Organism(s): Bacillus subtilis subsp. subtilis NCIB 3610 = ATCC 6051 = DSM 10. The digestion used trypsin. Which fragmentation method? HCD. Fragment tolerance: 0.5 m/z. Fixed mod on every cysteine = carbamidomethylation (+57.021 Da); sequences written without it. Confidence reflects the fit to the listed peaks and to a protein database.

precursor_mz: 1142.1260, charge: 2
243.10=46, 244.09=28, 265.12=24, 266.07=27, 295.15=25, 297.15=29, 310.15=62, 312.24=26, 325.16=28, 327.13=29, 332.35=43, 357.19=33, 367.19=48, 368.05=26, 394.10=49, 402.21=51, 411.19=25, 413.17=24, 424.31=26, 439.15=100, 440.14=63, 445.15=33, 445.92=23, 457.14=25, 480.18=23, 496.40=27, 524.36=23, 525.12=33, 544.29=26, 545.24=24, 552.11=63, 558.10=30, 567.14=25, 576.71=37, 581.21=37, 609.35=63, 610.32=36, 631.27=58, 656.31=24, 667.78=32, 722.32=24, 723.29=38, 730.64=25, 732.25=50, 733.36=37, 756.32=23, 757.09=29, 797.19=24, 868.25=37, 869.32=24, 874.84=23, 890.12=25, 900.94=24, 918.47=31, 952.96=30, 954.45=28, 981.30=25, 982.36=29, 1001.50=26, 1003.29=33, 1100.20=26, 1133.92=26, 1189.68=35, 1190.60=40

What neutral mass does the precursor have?
Taking the proton mass 1.00728 off the m/z and then multiplying by 2 gives 2282.237 Da.

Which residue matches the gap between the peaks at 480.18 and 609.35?
Subtraction gives 129.17, which matches the residue mass of glutamate (E) (129.04).

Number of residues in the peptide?
Number of residues: 22.

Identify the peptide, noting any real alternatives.
#1 GIPVLEIFGPTIQGEGMVIGQK (99%)

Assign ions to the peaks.
y3+ +GQK = 332.35, y4+ +I = 445.15, y5+ +V = 544.29, y7+ +GM = 732.25, y9+ +GE = 918.47, b4+ = 367.19, b5+ +L = 480.18, b6+ +E = 609.35, b7+ +I = 722.32, precursor-NH3++ = 1133.92